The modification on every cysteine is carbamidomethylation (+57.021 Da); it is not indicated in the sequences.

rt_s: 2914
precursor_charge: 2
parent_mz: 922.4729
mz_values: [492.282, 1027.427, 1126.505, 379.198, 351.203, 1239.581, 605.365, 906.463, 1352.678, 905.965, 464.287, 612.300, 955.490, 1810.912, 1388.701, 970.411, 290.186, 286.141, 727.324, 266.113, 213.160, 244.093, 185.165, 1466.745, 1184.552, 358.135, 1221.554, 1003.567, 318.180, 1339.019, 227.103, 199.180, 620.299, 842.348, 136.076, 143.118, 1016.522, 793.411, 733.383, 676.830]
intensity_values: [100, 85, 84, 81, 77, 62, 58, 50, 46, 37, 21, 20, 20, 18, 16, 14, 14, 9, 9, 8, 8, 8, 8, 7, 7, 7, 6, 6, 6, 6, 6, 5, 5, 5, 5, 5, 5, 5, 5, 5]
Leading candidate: [-17.0265]-QGPILLIVGQDDHNWR
Confidence: almost certain, 99%
Modified residues: cyclisation to pyroglutamate on the N-terminus; Elemental formula: C83H126N24O24; Precursor mass error: -3.5 ppm; Explained intensity: 76%; Backbone bonds with an ion: 10 of 15; Protein match: Peroxisomal succinyl-coenzyme A thioesterase (ACOT4, Q8N9L9); Residues the ladder does not order: Q1-P3, H13-R16
Peak assignments:
int. IV-CO: 185.165
int. IV: 213.160
int. QD: 244.093
b3: 266.113
a4: 351.203
b4: 379.198
a5: 464.287
b5: 492.282
b6: 605.365
y4: 612.300
y10²⁺: 620.299
y11²⁺: 676.830
y5: 727.324
y12²⁺: 733.383
y6: 842.348
y7: 970.411
y8: 1027.427
y9: 1126.505
y10-H2O: 1221.554
y10: 1239.581
y11: 1352.678
b14-NH3: 1466.745

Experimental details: Biological source: Homo sapiens. Recorded for this sample: run type: fraction series; strain: Hep3B; material: cells; health: hepatocellular carcinoma; method: Q Exactive, data-dependent LC-MS/MS; fraction: fraction 12. Fragmentation | HCD.